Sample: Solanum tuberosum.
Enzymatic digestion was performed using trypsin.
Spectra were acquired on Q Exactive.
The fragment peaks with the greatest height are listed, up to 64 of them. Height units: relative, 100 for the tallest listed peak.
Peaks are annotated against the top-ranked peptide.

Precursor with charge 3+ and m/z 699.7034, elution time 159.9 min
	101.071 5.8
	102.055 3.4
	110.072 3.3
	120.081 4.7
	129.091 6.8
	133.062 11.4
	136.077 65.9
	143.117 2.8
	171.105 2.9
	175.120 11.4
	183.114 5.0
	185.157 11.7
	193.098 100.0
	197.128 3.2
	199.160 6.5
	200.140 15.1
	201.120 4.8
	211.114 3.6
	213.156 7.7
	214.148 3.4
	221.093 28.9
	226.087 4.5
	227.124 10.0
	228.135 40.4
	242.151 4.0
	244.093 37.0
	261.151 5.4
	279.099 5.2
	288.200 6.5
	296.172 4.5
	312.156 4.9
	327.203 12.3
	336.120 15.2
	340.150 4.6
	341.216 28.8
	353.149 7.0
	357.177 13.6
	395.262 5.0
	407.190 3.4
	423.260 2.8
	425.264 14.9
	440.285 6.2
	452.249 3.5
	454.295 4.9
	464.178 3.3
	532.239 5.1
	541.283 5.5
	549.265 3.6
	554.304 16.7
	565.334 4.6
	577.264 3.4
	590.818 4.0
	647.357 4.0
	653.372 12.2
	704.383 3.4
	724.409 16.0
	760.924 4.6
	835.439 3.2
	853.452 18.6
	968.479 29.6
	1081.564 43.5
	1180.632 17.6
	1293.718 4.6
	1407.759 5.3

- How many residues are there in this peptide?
  Residues: 18.

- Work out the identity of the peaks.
  immonium Q 101.071
immonium E 102.055
immonium H 110.072
immonium Y 136.077
y1 175.120
a2 193.098
int LN-CO 200.140
b2 221.093
int LN 228.135
int QL 242.151
int DQ 244.093
int YD 279.099
y2 288.200
int NLV 327.203
b3 336.120
int LLN 341.216
int DQL 357.177
y3 425.264
int LNLV 440.285
b4 464.178
y9(2+) 541.283
a5 549.265
y4 554.304
b5 577.264
y10(2+) 590.818
y11(2+) 647.357
y5 653.372
y12(2+) 704.383
y6 724.409
y13(2+) 760.924
y7-H2O 835.439
y7 853.452
y8 968.479
y9 1081.564
y10 1180.632
y11 1293.718
y12 1407.759

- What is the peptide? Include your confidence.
  GYDQLLNLVLDEAVEHLR [0.99]

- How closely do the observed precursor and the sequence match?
  The calculated m/z comes out at 699.7040, for an error of -0.9 ppm.

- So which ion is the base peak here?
  m/z 193.098 is identified as a2, representing the first 2 residues (GY), charge 1+, minus CO.

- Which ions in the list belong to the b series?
  b2, b3, b4 and b5.